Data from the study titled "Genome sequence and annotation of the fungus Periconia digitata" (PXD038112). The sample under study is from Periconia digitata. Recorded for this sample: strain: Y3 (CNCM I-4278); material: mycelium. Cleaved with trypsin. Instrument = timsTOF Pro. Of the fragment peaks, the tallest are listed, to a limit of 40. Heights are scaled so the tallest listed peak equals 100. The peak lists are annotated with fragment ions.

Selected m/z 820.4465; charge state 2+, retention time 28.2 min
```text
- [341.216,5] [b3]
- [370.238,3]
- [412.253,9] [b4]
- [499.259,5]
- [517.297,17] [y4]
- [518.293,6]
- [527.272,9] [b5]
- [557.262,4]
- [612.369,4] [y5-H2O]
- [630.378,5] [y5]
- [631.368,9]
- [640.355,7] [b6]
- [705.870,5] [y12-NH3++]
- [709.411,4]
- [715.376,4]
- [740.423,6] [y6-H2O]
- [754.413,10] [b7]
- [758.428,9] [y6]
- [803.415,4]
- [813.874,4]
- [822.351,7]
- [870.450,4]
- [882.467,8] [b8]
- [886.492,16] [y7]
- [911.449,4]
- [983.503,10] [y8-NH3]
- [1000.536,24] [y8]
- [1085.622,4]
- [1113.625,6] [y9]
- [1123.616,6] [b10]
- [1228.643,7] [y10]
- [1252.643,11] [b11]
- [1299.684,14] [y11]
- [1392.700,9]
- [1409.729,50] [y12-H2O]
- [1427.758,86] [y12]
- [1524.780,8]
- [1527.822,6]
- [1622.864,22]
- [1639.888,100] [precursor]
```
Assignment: LVQADLNQQIEQIK
Assignment confidence: confident, 99%
Modifications: none | Explained intensity: 80% | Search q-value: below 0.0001 | Protein: t-SNARE coiled-coil homology domain-containing protein (PDIGIT_LOCUS1548, A0A9W4U486) | Protein's organism: Periconia digitata | Precursor neutral mass: 1638.878 Da | Order taken from the database: L1-V2, Q12-K14